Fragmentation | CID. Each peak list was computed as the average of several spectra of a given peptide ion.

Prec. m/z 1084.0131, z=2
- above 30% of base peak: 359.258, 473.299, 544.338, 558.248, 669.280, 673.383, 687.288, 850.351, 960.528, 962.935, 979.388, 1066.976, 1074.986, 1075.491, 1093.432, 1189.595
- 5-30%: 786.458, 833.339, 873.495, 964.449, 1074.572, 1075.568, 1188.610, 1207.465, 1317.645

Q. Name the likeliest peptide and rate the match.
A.
1) ELWEEYENNSSIEANLVK, firm, 99%

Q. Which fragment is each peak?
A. 359.258 y3 | 473.299 y4 | 544.338 y5 | 558.248 b4 | 669.280 b5-H2O | 673.383 y6 | 687.288 b5 | 786.458 y7 | 850.351 b6 | 873.495 y8 | 960.528 y9 | 962.935 y16++ | 979.388 b7 | 1074.572 y10 | 1074.986 prec-H2O++ | 1075.491 prec-NH3++ | 1075.568 y10 13C | 1093.432 b8 | 1188.610 y11 | 1189.595 y11 13C | 1207.465 b9 | 1317.645 y12

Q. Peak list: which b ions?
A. b4, b5, b6, b7, b8 and b9.

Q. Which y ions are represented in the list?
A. y3, y4, y5, y6, y7, y8, y9, y10, y11, y12 and y16.

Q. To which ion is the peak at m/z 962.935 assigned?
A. Assignment for m/z 962.935: y16++, i.e. the last 16 residues (WEEYENNSSIEANLVK), charge 2+.